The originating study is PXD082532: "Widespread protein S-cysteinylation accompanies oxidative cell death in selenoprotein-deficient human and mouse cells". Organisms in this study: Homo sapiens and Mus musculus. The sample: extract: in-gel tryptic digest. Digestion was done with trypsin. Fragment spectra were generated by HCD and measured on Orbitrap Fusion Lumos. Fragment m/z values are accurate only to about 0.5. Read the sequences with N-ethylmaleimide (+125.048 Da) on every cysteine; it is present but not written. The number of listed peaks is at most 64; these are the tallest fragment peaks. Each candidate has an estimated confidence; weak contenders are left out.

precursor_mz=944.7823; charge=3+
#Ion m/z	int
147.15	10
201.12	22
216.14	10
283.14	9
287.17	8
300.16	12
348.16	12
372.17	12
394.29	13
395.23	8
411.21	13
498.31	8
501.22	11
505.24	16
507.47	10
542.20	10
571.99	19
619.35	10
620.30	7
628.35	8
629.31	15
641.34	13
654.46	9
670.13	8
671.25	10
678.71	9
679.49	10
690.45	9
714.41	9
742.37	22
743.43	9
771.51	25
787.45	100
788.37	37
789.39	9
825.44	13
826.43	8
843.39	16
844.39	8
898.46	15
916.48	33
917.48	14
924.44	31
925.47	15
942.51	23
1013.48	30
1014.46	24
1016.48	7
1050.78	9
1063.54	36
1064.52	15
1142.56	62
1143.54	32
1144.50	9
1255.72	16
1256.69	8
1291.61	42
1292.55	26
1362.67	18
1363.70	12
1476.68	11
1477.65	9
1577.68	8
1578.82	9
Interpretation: AYHEQLTVAEITNACFEPANQMVK
Match confidence: 99%
Other possibilities: -
PTMs: only the fixed ones | Formula: C124H190N32O40S2 | Mass error: -0.3 ppm | Intensity explained: 80% | Bonds covered: 19 of 23 | Measured neutral mass: 2831.325 Da | Order taken from the database: A1-H3, Q21-V23
Assignments: 147.15 y1; 372.17 b3; 394.29 y7^2; 498.31 b9-H2O^2; 501.22 b4; 505.24 y4; 507.47 b9^2; 571.99 b10^2; 619.35 y5; 628.35 b11^2; 629.31 b5; 670.13 b12-H2O^2; 678.71 b12^2; 690.45 y6; 714.41 a6; 742.37 b6; 743.43 b6+i; 771.51 b14^2; 787.45 y7; 788.37 y7+i; 825.44 b7-H2O; 843.39 b7; 844.39 b7+i; 898.46 y8-H2O; 916.48 y8; 917.48 y8+i; 924.44 b8-H2O; 942.51 b8; 1013.48 b9; 1014.46 b9+i; 1063.54 y9; 1064.52 y9+i; 1142.56 b10; 1143.54 b10+i; 1255.72 b11; 1256.69 b11+i; 1291.61 y10; 1292.55 y10+i; 1362.67 y11; 1363.70 y11+i; 1476.68 y12; 1477.65 y12+i; 1577.68 y13